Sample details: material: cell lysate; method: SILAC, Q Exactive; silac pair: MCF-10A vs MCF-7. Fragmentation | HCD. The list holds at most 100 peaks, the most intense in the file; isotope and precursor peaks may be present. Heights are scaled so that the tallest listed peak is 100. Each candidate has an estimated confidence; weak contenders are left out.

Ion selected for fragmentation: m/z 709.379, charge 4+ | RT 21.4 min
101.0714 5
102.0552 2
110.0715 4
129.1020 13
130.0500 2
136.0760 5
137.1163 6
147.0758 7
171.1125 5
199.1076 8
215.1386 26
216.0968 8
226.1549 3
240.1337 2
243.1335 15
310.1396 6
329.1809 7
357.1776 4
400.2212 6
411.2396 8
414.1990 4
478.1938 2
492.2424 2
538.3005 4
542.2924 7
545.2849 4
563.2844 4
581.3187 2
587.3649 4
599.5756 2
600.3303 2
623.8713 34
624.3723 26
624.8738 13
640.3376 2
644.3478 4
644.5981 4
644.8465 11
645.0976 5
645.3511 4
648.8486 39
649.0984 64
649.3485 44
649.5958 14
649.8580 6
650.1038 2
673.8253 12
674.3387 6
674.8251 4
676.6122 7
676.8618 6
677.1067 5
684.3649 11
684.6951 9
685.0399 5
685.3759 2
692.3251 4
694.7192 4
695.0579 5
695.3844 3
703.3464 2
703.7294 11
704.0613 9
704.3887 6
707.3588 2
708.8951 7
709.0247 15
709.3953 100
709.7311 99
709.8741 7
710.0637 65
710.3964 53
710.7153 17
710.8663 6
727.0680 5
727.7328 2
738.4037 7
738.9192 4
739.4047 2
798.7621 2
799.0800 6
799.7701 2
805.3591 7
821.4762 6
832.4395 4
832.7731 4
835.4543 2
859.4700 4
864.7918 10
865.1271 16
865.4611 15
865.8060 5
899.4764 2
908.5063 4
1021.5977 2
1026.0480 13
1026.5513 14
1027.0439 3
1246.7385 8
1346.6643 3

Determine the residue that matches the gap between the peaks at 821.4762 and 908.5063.
With a residue mass of 87.0320, serine (S) matches the gap of 87.0301.

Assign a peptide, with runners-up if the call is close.
LEPTSQKPGVGAGHGGDPKLSPHKVQGR
P(correct): 0.99

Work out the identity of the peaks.
Imm-Q 101.0714, Imm-E 102.0552, Imm-H 110.0715, a2 215.1386, b2 243.1335, y7^2 411.2396, int PTSQ 414.1990, y15^3 538.3005, int PTSQK 542.2924, y5 587.3649, y11^2 623.8713, y11^2 isotope 624.3723, y11^2 2nd isotope 624.8738, y26^4 648.8486, y26^4 isotope 649.0984, y26^4 2nd isotope 649.3485, y26^4 3rd isotope 649.5958, y21^3 684.3649, y21^3 isotope 684.6951, y22^3 727.0680, y14^2 738.4037, y24^3 798.7621, y7 821.4762, y25^3 832.4395, y25^3 isotope 832.7731, y16^2 835.4543, y26^3 864.7918, y26^3 isotope 865.1271, y26^3 2nd isotope 865.4611, y18^2 899.4764, y8 908.5063, y9 1021.5977, y21^2 1026.0480, y21^2 isotope 1026.5513, y21^2 2nd isotope 1027.0439, y11 1246.7385